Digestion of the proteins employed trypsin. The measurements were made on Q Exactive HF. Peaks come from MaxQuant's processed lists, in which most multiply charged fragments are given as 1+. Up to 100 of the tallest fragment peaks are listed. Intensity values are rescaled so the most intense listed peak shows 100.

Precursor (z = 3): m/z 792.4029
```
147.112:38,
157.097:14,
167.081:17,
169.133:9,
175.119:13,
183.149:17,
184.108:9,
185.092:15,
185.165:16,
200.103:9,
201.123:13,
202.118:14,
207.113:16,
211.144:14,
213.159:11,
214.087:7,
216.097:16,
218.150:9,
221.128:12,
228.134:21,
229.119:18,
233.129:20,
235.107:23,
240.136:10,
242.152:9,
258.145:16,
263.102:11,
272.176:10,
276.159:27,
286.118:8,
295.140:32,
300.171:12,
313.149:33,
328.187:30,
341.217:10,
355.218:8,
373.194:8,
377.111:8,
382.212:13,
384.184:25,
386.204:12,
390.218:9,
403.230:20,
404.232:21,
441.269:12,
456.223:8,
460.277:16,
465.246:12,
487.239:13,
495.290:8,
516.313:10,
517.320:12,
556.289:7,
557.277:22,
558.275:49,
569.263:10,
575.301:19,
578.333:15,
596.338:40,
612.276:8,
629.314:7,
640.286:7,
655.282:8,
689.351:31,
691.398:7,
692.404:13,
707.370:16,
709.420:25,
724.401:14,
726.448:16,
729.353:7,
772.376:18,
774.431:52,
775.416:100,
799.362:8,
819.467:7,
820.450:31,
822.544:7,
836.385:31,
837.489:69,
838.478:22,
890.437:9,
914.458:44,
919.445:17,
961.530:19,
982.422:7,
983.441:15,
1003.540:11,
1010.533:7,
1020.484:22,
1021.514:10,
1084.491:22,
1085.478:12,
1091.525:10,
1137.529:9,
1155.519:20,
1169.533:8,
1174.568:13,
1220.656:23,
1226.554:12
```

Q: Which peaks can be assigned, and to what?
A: 147.112 (y1 +K), 276.159 (y2 +E), 460.277 (y4 +AI), 575.301 (y5 +D), 689.351 (y6 +N), 836.385 (y7 +M(ox)), 983.441 (y8 +F), 1084.491 (y9 +T), 1155.519 (y10 +A), 1226.554 (y11 +A), 890.437 (y16++), 211.144 (b2 +LP), 495.290 (b5 +IGN), 596.338 (b6 +T), 709.420 (b7 +I), 837.489 (b8 +Q), 1220.656 (b12), 258.145 (y2-H2O), 558.275 (y5-NH3), 772.376 (y7-CH4SO), 919.445 (y8-CH4SO), 1137.529 (y10-H2O), 569.263 (y10-H2O++), 578.333 (b6-H2O), 692.404 (b7-NH3), 819.467 (b8-H2O), 820.450 (b8-NH3), 1003.540 (b10-H2O), 183.149 (a2), 295.140 (int. QPS-H2O), 313.149 (int. QPS), 377.111 (int. M(ox)ND), 384.184 (int. PSQA), 386.204 (int. IGNT)

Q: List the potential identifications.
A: LPIGNTIQPSQAATFM(ox)NDAIEK (99%)

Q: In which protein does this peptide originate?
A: U4/U6 small nuclear ribonucleoprotein Prp3 (PRPF3, O43395), residues 181 to 202.